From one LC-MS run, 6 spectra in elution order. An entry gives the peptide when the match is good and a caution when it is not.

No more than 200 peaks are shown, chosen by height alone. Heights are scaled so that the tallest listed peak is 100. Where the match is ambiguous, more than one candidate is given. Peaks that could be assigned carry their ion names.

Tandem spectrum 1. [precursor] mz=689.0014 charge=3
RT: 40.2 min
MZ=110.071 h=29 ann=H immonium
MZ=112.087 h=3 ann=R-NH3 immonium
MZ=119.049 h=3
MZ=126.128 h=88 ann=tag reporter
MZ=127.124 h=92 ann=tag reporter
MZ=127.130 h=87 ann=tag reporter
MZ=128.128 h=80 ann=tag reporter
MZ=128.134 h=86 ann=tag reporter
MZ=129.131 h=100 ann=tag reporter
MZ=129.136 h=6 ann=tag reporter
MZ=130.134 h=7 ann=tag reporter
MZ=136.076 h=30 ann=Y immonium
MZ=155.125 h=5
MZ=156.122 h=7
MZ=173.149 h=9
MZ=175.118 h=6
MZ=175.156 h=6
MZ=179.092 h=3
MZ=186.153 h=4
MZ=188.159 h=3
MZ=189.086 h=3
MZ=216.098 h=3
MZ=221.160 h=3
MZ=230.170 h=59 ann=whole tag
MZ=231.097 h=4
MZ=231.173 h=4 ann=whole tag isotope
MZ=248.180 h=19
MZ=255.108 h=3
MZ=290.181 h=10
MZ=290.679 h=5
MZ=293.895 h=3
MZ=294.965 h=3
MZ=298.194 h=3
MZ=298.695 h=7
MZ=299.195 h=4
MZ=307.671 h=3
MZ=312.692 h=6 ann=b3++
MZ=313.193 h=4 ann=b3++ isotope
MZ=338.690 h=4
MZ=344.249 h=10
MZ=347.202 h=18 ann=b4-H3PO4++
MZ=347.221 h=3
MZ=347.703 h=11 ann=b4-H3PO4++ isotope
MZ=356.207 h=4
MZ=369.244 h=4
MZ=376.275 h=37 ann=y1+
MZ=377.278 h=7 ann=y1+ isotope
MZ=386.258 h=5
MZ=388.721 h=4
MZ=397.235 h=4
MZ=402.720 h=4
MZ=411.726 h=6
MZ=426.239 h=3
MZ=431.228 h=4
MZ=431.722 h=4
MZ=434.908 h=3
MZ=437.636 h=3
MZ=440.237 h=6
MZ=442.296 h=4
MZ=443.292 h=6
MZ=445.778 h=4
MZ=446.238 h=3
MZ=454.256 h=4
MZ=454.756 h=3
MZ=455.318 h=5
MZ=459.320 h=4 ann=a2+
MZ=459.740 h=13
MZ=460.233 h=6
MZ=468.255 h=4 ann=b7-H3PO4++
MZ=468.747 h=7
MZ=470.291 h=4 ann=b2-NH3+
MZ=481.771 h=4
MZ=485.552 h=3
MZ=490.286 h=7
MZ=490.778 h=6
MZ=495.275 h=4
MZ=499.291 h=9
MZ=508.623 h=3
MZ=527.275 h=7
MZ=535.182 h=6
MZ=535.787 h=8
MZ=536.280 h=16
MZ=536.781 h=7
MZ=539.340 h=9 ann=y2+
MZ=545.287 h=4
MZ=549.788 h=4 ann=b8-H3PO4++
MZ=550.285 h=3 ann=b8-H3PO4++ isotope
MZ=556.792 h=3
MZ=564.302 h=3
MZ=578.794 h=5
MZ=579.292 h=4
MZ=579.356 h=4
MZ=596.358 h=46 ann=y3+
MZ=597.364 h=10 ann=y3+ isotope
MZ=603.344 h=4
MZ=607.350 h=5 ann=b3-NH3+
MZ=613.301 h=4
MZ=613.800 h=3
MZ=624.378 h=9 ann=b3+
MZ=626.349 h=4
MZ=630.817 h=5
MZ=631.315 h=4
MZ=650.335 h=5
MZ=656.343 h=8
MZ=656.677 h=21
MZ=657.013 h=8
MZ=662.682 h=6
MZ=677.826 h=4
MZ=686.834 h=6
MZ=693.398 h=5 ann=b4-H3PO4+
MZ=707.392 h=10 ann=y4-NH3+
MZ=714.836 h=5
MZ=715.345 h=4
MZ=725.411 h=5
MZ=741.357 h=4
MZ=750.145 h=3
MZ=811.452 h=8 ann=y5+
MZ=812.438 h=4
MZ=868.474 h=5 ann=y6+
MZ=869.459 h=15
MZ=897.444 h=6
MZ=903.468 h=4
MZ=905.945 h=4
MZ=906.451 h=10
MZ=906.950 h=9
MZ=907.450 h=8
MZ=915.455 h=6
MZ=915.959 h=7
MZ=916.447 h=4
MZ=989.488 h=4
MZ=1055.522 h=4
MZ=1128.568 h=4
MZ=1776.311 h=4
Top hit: (tmt)-RTHS(ph)QGGYGSQGYK(tmt) via the M+1 peak 0.85
Monoisotopic mass: 2062.9991 Da | Intensity explained: 62% | Observed mass: 2063.982 Da (M+1 peak)

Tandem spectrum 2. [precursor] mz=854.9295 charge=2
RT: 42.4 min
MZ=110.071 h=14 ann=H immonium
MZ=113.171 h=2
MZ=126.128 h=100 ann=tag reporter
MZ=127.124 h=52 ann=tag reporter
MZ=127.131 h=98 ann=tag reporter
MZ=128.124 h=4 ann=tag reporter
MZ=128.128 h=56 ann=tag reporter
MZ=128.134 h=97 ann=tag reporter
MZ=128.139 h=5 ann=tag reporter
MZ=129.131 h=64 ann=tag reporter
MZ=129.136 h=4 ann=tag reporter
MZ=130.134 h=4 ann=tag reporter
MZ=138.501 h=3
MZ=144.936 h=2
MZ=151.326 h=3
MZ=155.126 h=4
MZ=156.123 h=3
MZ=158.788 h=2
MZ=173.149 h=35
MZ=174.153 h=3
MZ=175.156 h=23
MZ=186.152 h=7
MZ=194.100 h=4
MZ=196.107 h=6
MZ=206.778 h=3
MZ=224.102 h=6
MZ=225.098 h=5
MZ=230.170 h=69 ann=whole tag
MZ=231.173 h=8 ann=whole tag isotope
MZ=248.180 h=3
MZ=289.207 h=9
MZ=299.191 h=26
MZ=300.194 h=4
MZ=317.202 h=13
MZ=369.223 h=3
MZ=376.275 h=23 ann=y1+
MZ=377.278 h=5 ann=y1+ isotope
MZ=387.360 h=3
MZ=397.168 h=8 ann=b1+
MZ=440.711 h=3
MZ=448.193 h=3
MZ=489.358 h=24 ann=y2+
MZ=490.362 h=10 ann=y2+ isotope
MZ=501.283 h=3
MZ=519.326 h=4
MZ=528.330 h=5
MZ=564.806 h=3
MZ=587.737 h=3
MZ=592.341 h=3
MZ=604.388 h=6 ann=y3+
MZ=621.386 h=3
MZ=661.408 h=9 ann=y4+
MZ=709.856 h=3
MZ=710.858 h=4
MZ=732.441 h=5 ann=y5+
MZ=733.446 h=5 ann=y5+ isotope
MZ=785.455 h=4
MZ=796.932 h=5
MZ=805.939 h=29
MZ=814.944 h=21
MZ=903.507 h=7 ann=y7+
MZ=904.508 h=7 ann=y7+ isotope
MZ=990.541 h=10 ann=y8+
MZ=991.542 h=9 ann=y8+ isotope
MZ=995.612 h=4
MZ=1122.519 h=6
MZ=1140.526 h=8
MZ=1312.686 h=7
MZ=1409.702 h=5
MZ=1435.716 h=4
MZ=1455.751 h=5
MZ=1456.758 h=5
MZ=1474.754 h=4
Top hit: (tmt)-S(ph)PSHSGNAGDLK(tmt) via the M+1 peak 0.90; (tmt)-SPS(ph)HSGNAGDLK(tmt) via the M+1 peak 0.05
The peaks do not settle the modification site.
Monoisotopic mass: 1706.8395 Da | Intensity explained: 69% | Observed mass: 1707.844 Da (M+1 peak)

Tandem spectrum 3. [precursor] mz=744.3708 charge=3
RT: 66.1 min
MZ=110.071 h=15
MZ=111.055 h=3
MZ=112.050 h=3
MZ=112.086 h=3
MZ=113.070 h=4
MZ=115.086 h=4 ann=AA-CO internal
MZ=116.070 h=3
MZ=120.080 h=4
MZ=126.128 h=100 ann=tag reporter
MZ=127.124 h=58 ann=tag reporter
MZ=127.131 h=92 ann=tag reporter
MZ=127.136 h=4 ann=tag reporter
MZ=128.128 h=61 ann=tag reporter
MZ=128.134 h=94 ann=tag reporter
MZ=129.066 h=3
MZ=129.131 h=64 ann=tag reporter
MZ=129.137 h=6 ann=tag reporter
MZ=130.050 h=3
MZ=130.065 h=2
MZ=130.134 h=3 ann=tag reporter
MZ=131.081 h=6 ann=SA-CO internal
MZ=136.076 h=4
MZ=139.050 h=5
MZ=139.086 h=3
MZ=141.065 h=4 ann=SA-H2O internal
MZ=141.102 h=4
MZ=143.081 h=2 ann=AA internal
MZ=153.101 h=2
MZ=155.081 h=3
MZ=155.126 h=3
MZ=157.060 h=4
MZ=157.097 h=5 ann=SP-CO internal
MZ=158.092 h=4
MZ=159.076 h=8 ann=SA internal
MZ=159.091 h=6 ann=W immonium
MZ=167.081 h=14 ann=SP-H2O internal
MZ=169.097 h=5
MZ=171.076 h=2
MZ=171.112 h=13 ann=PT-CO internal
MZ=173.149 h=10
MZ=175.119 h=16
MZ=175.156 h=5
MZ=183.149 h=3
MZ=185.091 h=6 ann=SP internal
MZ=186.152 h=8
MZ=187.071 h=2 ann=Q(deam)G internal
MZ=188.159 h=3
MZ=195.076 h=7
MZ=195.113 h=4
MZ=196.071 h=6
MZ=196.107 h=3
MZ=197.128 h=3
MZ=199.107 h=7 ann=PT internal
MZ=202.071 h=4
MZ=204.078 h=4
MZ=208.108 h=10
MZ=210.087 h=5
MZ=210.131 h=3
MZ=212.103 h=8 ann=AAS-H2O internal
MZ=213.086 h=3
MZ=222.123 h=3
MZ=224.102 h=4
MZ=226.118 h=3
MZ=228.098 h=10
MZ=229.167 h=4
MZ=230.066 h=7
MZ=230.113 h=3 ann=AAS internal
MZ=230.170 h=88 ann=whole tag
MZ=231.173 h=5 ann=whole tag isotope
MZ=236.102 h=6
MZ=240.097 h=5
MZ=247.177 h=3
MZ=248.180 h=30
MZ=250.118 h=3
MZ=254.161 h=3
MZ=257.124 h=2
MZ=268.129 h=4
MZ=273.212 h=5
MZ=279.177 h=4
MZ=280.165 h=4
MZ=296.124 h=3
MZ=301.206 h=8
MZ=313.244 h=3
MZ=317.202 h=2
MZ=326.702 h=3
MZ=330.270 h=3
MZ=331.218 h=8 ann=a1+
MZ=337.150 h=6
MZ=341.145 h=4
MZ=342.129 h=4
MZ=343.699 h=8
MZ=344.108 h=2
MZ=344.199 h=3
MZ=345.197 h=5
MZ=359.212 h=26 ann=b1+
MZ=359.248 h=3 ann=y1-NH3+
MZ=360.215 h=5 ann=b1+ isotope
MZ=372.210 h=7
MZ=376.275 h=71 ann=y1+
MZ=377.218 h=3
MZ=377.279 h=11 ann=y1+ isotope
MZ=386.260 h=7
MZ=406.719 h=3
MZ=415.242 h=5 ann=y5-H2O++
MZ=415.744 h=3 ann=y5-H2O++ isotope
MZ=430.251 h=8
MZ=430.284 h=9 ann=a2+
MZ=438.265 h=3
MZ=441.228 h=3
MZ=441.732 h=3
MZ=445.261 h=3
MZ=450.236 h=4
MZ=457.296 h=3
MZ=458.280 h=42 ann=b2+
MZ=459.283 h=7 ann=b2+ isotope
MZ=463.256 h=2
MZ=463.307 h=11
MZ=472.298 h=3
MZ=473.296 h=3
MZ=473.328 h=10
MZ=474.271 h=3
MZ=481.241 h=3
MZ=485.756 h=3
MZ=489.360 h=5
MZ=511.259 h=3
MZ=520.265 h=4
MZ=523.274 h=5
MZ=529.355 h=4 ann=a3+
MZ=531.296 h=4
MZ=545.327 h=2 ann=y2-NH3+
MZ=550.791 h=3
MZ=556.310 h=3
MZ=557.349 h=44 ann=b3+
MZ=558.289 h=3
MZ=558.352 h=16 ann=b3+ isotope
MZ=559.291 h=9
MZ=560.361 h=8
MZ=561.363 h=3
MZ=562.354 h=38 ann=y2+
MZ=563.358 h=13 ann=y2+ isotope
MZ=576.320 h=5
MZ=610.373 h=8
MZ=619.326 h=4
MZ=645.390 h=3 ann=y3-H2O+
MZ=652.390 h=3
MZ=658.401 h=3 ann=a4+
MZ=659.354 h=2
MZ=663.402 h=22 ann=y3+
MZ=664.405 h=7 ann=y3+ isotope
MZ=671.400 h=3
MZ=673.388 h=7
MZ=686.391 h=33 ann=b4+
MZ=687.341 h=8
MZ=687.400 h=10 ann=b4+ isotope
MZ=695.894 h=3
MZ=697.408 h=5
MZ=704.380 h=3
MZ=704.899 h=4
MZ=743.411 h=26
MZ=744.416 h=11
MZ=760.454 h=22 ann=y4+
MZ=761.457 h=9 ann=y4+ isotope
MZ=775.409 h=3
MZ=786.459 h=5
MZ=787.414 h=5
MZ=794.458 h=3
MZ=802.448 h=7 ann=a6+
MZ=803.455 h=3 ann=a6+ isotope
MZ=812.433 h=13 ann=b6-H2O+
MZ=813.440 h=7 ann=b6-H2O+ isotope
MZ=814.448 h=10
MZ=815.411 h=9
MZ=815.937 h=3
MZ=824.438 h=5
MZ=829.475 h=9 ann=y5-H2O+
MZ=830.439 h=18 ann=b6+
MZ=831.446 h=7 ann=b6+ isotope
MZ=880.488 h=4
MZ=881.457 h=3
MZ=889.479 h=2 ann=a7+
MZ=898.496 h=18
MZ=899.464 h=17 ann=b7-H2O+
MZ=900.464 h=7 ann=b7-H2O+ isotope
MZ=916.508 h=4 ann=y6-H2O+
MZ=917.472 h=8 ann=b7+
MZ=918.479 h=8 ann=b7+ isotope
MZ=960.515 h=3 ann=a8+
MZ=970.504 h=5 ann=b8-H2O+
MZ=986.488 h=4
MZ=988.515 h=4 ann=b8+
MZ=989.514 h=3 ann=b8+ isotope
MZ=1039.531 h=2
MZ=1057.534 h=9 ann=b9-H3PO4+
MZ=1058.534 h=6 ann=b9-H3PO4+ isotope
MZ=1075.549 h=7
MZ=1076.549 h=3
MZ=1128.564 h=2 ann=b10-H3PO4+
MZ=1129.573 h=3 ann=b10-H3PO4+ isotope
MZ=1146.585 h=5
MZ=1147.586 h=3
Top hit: (tmt)-EVVQ(deam)GSSAS(ph)AASSPTWK(tmt) 0.90
Monoisotopic mass: 2230.0924 Da | Intensity explained: 65% | Observed mass: 2230.091 Da

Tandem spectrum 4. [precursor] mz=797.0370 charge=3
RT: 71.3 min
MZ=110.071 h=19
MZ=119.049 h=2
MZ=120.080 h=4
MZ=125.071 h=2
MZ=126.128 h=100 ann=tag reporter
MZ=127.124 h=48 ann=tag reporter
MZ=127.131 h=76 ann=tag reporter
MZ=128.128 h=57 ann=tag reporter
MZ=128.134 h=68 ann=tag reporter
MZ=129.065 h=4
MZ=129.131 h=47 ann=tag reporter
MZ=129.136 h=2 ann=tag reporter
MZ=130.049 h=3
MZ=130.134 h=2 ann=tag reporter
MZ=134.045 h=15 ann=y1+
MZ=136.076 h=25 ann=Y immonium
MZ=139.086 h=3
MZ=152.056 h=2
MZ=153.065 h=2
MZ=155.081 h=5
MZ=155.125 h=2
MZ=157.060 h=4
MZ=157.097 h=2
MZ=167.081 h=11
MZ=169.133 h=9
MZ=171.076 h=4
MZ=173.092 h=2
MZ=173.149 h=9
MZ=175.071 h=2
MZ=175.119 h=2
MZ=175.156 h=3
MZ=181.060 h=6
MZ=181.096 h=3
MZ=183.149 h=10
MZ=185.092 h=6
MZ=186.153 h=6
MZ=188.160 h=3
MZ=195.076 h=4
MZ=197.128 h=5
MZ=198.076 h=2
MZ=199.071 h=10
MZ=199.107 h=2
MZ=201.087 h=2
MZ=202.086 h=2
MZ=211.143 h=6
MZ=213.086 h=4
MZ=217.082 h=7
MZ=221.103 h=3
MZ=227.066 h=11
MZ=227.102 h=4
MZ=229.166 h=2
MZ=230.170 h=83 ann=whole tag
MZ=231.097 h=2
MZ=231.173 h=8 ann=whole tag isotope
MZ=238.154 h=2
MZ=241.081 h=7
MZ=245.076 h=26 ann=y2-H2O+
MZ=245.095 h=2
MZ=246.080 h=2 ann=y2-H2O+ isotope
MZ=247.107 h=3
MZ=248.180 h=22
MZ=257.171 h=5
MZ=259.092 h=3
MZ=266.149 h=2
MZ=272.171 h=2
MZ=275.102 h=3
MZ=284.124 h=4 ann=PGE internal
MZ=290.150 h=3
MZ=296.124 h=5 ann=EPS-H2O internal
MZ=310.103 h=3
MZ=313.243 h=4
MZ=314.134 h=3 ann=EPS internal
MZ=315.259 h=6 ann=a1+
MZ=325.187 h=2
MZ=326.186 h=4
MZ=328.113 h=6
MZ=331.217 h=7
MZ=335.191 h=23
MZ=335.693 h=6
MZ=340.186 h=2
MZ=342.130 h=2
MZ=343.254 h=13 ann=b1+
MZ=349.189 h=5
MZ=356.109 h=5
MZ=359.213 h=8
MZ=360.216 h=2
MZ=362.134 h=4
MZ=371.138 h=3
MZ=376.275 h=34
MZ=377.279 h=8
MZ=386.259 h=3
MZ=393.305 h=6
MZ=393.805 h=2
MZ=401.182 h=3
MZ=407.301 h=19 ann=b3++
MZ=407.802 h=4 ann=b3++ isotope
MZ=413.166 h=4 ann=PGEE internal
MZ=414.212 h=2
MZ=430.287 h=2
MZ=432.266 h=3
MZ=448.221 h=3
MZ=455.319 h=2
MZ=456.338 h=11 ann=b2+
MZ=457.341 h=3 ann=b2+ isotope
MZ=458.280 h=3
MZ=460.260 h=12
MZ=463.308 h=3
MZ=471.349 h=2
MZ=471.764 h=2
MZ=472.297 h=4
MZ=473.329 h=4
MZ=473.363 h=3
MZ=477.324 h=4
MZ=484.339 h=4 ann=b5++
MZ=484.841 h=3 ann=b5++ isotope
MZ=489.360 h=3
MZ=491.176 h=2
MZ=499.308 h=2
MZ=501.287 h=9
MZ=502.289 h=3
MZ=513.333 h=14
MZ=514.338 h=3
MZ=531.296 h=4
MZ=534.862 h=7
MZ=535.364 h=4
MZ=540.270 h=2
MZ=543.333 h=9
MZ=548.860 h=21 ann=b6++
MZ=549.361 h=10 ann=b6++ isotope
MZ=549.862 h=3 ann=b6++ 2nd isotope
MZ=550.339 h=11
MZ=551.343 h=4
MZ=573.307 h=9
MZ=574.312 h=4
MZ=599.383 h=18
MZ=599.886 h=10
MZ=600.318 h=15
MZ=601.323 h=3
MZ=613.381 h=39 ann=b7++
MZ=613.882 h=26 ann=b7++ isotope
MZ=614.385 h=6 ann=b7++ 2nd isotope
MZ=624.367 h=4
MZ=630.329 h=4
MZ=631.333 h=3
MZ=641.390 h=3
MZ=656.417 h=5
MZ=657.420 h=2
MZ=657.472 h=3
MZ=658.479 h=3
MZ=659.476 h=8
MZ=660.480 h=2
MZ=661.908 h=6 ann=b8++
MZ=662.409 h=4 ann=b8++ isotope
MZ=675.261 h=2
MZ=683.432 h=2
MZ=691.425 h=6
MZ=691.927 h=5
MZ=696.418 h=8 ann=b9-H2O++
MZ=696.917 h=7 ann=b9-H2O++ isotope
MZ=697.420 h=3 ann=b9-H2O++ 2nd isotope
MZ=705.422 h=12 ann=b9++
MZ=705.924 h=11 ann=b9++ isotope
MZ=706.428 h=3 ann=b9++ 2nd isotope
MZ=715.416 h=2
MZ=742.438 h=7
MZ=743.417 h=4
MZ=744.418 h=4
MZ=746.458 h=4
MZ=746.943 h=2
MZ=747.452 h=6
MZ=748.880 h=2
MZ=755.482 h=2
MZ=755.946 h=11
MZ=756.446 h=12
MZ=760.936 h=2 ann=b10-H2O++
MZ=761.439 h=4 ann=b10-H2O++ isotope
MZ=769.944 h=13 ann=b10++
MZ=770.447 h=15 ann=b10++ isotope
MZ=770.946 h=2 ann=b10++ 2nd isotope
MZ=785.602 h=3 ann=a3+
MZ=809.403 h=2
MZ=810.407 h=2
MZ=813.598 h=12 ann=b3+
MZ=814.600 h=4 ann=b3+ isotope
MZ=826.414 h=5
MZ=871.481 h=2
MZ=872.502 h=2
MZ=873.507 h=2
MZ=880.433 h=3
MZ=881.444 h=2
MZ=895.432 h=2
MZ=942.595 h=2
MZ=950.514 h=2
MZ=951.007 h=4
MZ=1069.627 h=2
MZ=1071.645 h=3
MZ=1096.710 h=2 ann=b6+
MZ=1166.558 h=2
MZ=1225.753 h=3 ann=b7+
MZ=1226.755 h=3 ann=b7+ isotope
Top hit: (tmt)-LLK(tmt)PGEEPSEY(ph)TDEED 0.65; (tmt)-LLK(tmt)PGEEPSEYT(ph)DEED 0.30
The peaks do not settle the modification site.
Observed mass: 2388.089 Da

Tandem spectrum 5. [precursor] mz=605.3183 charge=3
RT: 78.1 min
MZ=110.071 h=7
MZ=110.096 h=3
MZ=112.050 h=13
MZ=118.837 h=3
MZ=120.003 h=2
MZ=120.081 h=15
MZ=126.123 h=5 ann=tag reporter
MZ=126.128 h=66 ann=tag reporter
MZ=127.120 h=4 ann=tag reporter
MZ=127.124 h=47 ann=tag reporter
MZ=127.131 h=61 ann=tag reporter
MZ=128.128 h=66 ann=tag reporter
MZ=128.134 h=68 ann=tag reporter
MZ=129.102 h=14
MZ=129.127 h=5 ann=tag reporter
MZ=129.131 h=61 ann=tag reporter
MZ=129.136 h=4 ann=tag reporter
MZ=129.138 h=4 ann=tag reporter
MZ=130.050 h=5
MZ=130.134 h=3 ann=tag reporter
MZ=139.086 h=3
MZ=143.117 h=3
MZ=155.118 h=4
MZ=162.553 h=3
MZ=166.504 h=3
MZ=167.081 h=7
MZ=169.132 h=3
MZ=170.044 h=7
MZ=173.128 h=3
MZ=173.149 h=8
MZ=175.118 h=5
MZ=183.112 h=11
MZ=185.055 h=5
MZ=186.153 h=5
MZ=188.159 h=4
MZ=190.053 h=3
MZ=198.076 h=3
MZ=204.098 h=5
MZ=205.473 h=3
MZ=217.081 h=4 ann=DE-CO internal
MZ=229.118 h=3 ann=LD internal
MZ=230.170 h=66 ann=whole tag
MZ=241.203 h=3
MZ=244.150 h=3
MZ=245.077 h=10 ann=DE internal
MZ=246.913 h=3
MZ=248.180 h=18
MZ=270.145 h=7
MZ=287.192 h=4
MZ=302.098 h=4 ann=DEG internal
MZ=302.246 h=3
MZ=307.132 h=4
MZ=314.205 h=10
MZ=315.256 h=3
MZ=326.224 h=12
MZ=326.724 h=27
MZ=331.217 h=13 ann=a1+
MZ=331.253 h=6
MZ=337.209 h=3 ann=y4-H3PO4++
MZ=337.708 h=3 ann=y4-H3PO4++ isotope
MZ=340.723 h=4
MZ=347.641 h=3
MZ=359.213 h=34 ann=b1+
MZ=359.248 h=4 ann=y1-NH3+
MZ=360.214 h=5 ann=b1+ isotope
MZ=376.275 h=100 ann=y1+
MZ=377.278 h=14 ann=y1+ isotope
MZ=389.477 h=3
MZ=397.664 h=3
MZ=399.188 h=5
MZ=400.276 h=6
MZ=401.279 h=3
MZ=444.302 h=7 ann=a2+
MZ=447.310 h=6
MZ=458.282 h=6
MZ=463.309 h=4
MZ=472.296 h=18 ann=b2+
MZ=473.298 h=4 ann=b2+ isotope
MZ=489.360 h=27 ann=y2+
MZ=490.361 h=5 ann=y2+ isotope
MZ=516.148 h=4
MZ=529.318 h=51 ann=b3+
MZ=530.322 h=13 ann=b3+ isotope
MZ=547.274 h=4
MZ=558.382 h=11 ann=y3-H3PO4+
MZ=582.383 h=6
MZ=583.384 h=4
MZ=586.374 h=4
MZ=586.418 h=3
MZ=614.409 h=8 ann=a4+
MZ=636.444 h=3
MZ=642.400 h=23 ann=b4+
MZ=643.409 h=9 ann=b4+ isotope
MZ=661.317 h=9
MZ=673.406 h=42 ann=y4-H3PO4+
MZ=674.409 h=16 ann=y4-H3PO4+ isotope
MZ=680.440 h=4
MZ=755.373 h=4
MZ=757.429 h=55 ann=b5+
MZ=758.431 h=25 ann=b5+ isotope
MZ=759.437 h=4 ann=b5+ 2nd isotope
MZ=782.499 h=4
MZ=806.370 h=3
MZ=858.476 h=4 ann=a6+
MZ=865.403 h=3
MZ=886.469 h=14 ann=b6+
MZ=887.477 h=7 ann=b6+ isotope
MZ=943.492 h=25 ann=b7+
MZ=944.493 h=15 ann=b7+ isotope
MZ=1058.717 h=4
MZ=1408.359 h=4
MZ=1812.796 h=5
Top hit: (tmt)-ELGLDEGVDS(ph)LK(tmt) via the M+1 peak 0.99
Monoisotopic mass: 1811.9324 Da | Intensity explained: 74% | Observed mass: 1812.933 Da (M+1 peak)

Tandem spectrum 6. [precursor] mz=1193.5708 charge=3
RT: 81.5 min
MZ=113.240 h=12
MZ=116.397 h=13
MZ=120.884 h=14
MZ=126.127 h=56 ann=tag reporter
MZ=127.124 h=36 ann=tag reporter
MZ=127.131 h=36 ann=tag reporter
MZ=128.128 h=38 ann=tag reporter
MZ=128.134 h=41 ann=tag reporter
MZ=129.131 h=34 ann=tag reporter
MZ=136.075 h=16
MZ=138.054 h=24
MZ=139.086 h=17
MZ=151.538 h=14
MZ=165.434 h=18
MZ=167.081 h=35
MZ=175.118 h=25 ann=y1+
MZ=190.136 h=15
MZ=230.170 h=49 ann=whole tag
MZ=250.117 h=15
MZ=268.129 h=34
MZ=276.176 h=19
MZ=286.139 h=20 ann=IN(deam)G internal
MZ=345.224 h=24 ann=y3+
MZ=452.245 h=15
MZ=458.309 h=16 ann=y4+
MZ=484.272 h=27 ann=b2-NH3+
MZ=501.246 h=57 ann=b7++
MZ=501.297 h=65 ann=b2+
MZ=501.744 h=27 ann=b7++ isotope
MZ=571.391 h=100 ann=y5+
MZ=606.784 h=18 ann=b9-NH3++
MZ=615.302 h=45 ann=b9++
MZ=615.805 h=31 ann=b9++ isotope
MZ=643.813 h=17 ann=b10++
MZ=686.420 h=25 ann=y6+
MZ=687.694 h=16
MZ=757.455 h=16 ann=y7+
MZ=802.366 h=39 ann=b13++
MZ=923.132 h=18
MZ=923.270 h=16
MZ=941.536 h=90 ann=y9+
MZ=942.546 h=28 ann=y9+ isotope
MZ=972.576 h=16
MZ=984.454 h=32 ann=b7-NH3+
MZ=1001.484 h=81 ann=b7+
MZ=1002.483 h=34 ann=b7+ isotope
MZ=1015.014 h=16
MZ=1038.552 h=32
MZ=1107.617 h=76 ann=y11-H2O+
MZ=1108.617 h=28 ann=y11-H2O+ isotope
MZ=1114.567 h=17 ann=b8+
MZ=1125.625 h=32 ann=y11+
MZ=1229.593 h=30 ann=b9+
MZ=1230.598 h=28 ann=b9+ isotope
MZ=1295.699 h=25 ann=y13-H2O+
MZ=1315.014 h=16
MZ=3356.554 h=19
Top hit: (tmt)-RDPSSNDIN(deam)GGMEPT(ph)PSTVSTPSPSADLLGLR 0.90
Monoisotopic mass: 3577.6810 Da | Intensity explained: 77% | Observed mass: 3577.691 Da

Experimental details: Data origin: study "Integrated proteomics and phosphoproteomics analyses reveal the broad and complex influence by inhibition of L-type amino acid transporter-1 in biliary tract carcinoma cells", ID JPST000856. The sample was sourced from Homo sapiens. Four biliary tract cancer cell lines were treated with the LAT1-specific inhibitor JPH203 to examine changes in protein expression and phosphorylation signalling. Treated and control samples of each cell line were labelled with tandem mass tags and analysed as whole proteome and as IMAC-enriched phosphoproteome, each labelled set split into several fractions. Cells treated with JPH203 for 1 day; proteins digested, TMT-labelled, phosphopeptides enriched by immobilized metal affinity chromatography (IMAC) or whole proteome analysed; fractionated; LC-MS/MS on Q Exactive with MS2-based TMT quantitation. Experimental condition: strain: HuCCT1; material: biliary tract cancer cells; extract: IMAC phosphopeptide enrichment. Enzyme used for proteolysis: trypsin. Data acquired on Q Exactive.